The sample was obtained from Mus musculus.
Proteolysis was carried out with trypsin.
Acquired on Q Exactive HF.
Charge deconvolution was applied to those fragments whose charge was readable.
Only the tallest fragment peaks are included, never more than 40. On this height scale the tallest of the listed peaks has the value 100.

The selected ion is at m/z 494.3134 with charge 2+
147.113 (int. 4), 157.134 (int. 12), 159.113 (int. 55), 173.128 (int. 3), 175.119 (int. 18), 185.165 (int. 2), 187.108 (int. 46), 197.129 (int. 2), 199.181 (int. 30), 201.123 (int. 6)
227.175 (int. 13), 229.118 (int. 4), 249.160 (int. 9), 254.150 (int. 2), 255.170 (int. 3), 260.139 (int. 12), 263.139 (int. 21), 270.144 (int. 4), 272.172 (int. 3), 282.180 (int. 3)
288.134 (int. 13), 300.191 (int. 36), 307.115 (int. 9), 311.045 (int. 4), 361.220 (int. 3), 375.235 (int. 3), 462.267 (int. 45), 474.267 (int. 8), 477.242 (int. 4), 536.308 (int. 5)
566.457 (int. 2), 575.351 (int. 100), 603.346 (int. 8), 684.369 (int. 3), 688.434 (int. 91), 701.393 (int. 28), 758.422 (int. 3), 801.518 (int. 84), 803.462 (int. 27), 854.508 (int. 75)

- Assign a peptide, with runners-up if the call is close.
  * SVILISTVR, 0.99

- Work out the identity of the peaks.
  575.351: y5; 688.434: y6; 801.518: y7; 159.113: a2; 187.108: b2; 462.267: y4; 300.191: b3; 199.181: internal IL-CO; 175.119: y1; 227.175: internal IL; 201.123: internal IS; 282.180: b3-H2O; 173.128: internal IS-CO; 375.235: y3

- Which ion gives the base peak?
  The peak at m/z 575.351 is assigned to y5, which represents the last 5 residues (ISTVR), charge 1+.

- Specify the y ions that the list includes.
  y1, y3, y4, y5, y6 and y7.

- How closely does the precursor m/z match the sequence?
  Theoretical m/z 494.3135; mass error -0.2 ppm.